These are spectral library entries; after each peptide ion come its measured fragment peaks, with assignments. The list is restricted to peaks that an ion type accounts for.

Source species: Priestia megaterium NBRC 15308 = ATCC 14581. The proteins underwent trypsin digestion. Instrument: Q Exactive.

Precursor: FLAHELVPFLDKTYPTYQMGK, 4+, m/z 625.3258
204.134 38 y2
233.164 39 a2
320.134 11 internal AHE-H2O
335.174 57 y3
338.146 26 internal AHE
358.212 12 internal PFL
412.704 20 y7++
446.207 42 y4-NH3
451.229 33 internal LAHE
463.235 20 y4
473.240 16 internal PFLD
490.227 25 internal PTYQ
598.299 59 b5
683.387 47 a6
711.383 100 b6
727.342 26 y6
810.447 24 b7
824.401 99 y7
987.470 32 y8
1088.500 30 y9
Estimated probability: 0.99

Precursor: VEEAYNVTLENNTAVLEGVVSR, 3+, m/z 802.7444
175.119 19 y1
187.144 12 internal TL-CO
201.088 5 internal EA
201.123 35 a2
214.119 5 internal NV
215.139 15 internal TL
216.098 5 internal NT
229.118 36 b2
235.108 5 internal AY
241.081 4 internal EE-H2O
243.134 10 internal LE
245.124 10 y2-NH3
259.093 5 internal EE
262.151 18 y2
278.113 13 internal YN
286.140 5 internal EGV
330.130 14 internal EEA
344.192 8 y3-NH3
349.151 5 internal AYN
358.164 12 b3
361.219 22 y3
429.199 8 b4
460.287 7 y4
517.309 100 y5
628.344 7 y6-H2O
646.353 58 y6
688.290 4 b6-H2O
706.308 4 b6
759.436 93 y7
805.374 7 b7
858.505 67 y8
929.541 56 y9
1030.583 15 y10
1144.628 4 y11
1258.673 8 y12
1370.703 4 y13-NH3
1387.717 6 y13
Estimated probability: 0.99